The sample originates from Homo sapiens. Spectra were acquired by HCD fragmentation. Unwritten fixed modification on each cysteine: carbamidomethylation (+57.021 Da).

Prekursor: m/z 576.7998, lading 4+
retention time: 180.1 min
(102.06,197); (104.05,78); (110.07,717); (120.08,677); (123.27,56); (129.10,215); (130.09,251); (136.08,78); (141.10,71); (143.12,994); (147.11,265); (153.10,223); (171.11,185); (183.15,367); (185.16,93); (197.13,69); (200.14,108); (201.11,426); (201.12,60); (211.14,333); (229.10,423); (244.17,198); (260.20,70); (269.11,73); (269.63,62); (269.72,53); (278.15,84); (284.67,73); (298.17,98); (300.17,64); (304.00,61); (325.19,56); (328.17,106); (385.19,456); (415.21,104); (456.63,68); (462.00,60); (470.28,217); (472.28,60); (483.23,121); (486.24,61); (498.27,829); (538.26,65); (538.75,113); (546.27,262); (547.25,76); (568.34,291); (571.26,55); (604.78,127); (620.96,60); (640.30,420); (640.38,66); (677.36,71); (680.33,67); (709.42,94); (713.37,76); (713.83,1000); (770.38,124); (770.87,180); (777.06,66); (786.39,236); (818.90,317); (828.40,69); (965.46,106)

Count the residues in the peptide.
The peptide has 21 residues.

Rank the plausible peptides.
1. GIPMVGIPLFADQHDNIAHMK	probable

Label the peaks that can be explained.
713.83 y12(2+) | 143.12 a2 | 498.27 b5 | 110.07 imm. H | 120.08 imm. F | 385.19 internal PMVG | 201.11 internal PM-CO | 229.10 internal PM | 640.30 y11(2+) | 183.15 internal IP-CO | 211.14 internal IP | 818.90 y14(2+) | 147.11 y1 | 546.27 y14(3+) | 130.09 y1-NH3 | 153.10 b2-H2O | 470.28 a5 | 129.10 y1-H2O | 171.11 b2 | 604.78 y10(2+) | 770.38 y13(2+) | 483.23 y8(2+) | 538.75 y9-NH3(2+) | 328.17 internal PMV | 965.46 y8 | 415.21 y3 | 278.15 y2 | 104.05 imm. M | 547.25 y9(2+) | 713.37 y6 | 269.11 internal HM | 828.40 y7 | 538.26 y9-H2O(2+) | 300.17 y5(2+) | 486.24 y4